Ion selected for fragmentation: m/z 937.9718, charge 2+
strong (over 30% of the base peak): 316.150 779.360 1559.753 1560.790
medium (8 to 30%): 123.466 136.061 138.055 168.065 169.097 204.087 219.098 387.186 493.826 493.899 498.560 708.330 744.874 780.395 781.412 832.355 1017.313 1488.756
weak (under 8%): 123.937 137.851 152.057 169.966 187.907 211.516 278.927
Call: APGPAAGGEAPKAAEAAAAPAE (probable, 90%)
Formula: C80H127N23O29 | Mass error: +6.4 ppm | Matched intensity: 46% | Cleavages seen: 6 of 21 | Precursor neutral mass: 1873.929 Da
Labelled peaks: 219.098 [y2] | 316.150 [y3] | 387.186 [y4] | 169.097 [b2] | 708.330 [b9] | 779.360 [b10] | 1488.756 [b18] | 744.874 [b18²⁺] | 780.395 [b19²⁺]

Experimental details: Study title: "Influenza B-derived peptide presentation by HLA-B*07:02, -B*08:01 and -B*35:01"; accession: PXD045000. Origin (species): Homo sapiens. Recorded for this sample: strain: C1R.B*35:01; material: B-lymphoblastoid cells; genotype: transfected with HLA-B*35:01; treatment: uninfected; extract: HLA class I peptides immunopurified with W6/32 antibody; fraction: pool 8. Digestion: none; peptides measured without protease treatment. Analysis was carried out on Q Exactive.